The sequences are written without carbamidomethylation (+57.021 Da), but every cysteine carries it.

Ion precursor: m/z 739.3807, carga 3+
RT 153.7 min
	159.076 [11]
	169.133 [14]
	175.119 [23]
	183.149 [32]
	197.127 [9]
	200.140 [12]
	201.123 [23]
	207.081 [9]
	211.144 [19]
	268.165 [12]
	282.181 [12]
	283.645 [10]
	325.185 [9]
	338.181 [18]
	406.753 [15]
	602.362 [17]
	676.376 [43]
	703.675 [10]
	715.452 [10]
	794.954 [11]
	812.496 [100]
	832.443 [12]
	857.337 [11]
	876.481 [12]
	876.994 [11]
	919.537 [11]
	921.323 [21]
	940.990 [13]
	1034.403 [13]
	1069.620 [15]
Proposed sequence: M(+15.99)STEYGVDLLGSLPLNLSIR, carrying a sodium ion in place of a proton (+21.982 Da) at an undetermined site, 90%
Protein's organism: Cupriavidus metallidurans
Neutral mass: 2215.120 Da
Assigned peaks: 175.119 y1 | 183.149 LP-CO internal | 201.123 SL internal | 207.081 a2 | 211.144 LP internal | 325.185 PLN internal | 406.753 y7(2+) | 602.362 y5 | 715.452 y6 | 794.954 y15(2+) | 812.496 y7 | 876.481 y16(2+) | 921.323 b8 | 940.990 y17(2+) | 1034.403 b9 | 1069.620 y10

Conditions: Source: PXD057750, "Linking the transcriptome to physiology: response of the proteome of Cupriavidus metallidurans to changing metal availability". The sample analysed here came from Cupriavidus metallidurans CH34. Recorded for this sample: medium: Tris-buffered mineral salt medium with sodium gluconate. The peptides result from digestion with trypsin. The instrument in this experiment was Orbitrap Exploris 480; ions were fragmented by HCD.